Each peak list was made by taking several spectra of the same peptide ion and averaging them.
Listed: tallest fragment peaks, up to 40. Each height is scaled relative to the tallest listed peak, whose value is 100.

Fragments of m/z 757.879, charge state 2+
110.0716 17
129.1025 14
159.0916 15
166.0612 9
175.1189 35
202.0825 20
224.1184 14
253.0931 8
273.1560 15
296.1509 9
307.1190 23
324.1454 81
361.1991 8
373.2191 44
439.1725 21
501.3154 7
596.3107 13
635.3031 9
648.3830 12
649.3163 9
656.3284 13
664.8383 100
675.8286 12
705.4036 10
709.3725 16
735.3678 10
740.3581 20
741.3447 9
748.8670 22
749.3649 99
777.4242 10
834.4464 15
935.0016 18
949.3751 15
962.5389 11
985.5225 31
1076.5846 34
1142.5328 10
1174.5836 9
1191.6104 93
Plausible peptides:
1. WHDNK[Carbamidomethyl]EFKPTR (about even, 55%)
2. WHDNKE[Carbamidomethyl]FKPTR (about even, 40%)
Source protein: Dipeptide-binding protein (dppA, P23847)
Assigned peaks (top candidate): 110.0716 = imm. H; 159.0916 = imm. W; 175.1189 = y1; 253.0931 = HD internal; 296.1509 = a2; 324.1454 = b2; 373.2191 = y3; 439.1725 = b3; 501.3154 = y4; 596.3107 = y9²⁺; 648.3830 = y5; 656.3284 = y10-NH3²⁺; 664.8383 = y10²⁺; 748.8670 = prec-H2O²⁺; 749.3649 = prec-NH3²⁺; 777.4242 = y6; 962.5389 = y7; 1076.5846 = y8; 1142.5328 = b8; 1174.5836 = y9-NH3; 1191.6104 = y9

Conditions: Sample organism: Escherichia coli. How were the ions fragmented? By HCD.